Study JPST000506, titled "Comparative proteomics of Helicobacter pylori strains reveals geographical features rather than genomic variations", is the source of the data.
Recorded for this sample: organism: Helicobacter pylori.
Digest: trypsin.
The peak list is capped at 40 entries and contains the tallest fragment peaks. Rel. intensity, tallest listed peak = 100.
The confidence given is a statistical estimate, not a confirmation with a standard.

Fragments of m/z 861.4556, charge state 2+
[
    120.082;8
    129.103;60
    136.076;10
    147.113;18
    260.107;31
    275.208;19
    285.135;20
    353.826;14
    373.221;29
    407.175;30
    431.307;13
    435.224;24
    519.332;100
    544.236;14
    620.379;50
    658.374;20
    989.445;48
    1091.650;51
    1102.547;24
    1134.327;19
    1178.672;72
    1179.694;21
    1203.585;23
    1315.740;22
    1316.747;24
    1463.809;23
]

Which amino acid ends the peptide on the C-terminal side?
It is lysine (K).

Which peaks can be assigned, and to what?
120.082 F immonium | 129.103 y1-H2O | 147.113 y1 | 260.107 b2 | 275.208 y2 | 285.135 int FH | 373.221 int PFK | 407.175 b3 | 519.332 y4 | 544.236 b4 | 620.379 y5 | 658.374 y12++ | 989.445 b9 | 1091.650 y10 | 1102.547 b10 | 1178.672 y11 | 1203.585 b11 | 1315.740 y12 | 1316.747 y12 iso1

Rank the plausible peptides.
  MQFHSSSALITPFKK | 99%

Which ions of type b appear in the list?
b2, b3, b4, b9, b10 and b11.

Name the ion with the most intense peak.
The peak at m/z 519.332 is assigned to y4, which represents the last 4 residues (PFKK), charge 1+.